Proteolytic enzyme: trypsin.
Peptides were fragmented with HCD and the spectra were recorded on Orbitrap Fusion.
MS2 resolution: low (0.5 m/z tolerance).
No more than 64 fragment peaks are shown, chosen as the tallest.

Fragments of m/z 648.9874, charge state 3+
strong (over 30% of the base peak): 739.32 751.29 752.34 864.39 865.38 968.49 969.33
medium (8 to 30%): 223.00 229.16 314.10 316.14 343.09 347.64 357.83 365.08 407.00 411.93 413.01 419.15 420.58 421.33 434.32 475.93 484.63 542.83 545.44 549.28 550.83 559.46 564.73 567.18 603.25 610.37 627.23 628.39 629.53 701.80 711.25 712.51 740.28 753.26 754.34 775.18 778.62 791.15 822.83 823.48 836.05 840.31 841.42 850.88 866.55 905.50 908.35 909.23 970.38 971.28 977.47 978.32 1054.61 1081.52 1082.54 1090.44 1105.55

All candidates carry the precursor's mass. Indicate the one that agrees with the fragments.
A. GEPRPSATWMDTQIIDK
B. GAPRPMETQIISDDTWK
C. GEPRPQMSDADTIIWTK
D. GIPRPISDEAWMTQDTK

GAPRPMETQIISDDTWK, option B. Matched fragment ions of the b and y series: 1 for A, 14 for B, 2 for C and 4 for D.

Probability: 99%
Matched peaks:
316.14  y2-NH3
434.32  y3
484.63  b9^2
549.28  y4
610.37  b6
739.32  b7
740.28  b7 M+1
751.29  y6
752.34  y6 M+1
840.31  b8
864.39  y7
865.38  y7 M+1
909.23  y15^2
968.49  b9
969.33  b9 M+1
977.47  y8
1081.52  b10
1082.54  b10 M+1
1105.55  y9